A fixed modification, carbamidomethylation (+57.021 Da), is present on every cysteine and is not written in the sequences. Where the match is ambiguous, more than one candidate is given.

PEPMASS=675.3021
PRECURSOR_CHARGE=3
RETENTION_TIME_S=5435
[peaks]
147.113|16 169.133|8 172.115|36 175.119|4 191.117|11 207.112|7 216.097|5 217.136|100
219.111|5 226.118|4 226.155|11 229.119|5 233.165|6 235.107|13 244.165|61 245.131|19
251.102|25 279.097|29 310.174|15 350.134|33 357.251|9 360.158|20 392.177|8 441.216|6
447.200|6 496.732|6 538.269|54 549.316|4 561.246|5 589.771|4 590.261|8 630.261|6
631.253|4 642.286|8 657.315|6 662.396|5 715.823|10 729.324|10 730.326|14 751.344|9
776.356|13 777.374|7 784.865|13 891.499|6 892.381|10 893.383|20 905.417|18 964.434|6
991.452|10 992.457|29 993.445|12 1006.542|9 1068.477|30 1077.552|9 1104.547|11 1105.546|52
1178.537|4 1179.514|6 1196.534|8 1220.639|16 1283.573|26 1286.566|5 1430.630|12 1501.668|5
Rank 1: MLDYAFSQYETHPMYK (confidence 0.99)
Chemical formula: C93H130N20O27S2 | Calculated mass: 2022.8856 Da | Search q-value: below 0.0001 | Protein match: serine-type D-Ala-D-Ala carboxypeptidase (BATR1942_10020, A0ABM5LYH5) | Position in protein: 272-287 | Organism: Bacillus atrophaeus | Order taken from the database: M1-L2, E10-H12
Peak annotations:
147.11 → y_1
310.17 → y_2
441.22 → y_3
538.27 → y_4
905.42 → y_7
1068.48 → y_8
1196.53 → y_9
1283.57 → y_10
642.29 → y_10^2
1430.63 → y_11
715.82 → y_11^2
1501.67 → y_12
751.34 → y_12^2
245.13 → b_2
360.16 → b_3
1178.54 → y_9-18
1179.51 → y_9-17
589.77 → y_9-18^2
590.26 → y_9-17^2
217.14 → a_2
350.13 → internal DYA

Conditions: Source species: Bacillus atrophaeus ATCC 9372. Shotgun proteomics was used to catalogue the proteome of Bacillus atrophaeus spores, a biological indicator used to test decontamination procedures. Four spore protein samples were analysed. Sample details: strain: ATCC 9372; material: spores; extract: SDS-PAGE single band, trypsin digest. Proteolysis was carried out with trypsin. Instrument of acquisition: Q Exactive HF.